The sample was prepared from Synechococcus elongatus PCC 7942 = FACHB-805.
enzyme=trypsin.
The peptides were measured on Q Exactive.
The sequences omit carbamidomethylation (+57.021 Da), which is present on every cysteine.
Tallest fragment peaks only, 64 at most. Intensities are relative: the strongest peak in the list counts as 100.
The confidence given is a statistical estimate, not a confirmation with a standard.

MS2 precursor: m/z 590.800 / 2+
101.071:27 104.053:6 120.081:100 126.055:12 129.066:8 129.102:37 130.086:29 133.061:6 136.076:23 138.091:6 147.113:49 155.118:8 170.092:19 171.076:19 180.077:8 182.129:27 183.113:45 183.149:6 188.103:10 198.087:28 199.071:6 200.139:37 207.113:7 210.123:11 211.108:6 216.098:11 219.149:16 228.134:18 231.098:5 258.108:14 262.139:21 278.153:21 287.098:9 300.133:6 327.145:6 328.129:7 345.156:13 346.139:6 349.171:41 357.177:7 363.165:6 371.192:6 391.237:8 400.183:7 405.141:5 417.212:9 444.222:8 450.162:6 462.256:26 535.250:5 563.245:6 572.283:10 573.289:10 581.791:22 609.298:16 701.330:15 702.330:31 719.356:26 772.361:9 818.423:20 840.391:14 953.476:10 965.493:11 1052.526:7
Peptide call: QSFVQELSDK (highly likely)
Modified residues: none; Intensity explained: 63%; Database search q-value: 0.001; Observed mass: 1179.585 Da; Residues the ladder does not order: Q5-E6
Interpreted peaks:
101.071 27 a1
104.053 6 n/a
120.081 100 Imm-F
126.055 12 n/a
129.066 8 n/a
129.102 37 y1-H2O
130.086 29 y1-NH3
133.061 6 n/a
136.076 23 n/a
138.091 6 n/a
147.113 49 y1
155.118 8 n/a
170.092 19 n/a
171.076 19 n/a
180.077 8 n/a
182.129 27 n/a
183.113 45 n/a
183.149 6 n/a
188.103 10 a2
198.087 28 b2-H2O
199.071 6 b2-NH3
200.139 37 int VQ-CO
207.113 7 n/a
210.123 11 n/a
211.108 6 n/a
216.098 11 b2
219.149 16 n/a
228.134 18 int VQ
231.098 5 n/a
258.108 14 int QE
262.139 21 y2
278.153 21 n/a
287.098 9 n/a
300.133 6 n/a
327.145 6 n/a
328.129 7 n/a
345.156 13 b3-H2O
346.139 6 b3-NH3
349.171 41 y3
357.177 7 int VQE
363.165 6 b3
371.192 6 int QEL
391.237 8 n/a
400.183 7 n/a
405.141 5 n/a
417.212 9 n/a
444.222 8 b4-H2O
450.162 6 n/a
462.256 26 y4
535.250 5 n/a
563.245 6 n/a
572.283 10 b5-H2O
573.289 10 y5-H2O
581.791 22 precursor-H2O(2+)
609.298 16 n/a
701.330 15 b6-H2O
702.330 31 y6-NH3
719.356 26 y6
772.361 9 n/a
818.423 20 y7
840.391 14 n/a
953.476 10 n/a
965.493 11 y8
1052.526 7 y9